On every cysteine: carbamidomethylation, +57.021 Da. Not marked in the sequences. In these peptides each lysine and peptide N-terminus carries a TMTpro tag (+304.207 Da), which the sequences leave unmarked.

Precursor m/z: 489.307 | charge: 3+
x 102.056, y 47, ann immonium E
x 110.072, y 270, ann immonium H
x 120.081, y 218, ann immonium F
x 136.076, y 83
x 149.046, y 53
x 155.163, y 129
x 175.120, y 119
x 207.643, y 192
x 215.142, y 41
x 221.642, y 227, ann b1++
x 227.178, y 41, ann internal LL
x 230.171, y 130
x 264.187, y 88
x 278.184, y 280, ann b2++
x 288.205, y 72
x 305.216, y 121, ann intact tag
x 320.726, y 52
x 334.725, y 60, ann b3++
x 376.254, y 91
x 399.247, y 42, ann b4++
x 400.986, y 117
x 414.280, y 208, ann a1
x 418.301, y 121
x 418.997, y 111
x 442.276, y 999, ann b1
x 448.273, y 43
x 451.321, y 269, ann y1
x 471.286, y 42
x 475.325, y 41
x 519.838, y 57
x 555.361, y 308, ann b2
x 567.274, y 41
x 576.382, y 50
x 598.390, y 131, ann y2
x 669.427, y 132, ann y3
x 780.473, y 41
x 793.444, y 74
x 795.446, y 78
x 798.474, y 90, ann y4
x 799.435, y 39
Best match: HLLEAFK
Certainty: 99%
Mods: only the fixed ones; Chemical formula: C57[13C]14H114N12[15N]4O16; Explained intensity: 64%; Bond coverage: 6 of 6; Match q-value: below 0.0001; Protein: Lysine-specific demethylase PHF2 (Phf2, Q9WTU0); Location: 376-382; Stretches of unproven order: none

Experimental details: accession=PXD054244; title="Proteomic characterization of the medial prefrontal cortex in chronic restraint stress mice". The origin of the sample is Mus musculus. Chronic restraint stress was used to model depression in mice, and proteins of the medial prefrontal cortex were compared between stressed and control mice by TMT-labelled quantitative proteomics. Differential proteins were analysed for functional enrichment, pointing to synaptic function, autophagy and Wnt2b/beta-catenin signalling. The sample: material: medial prefrontal cortex. Digested with trypsin. For these measurements the instrument was Orbitrap Fusion Lumos.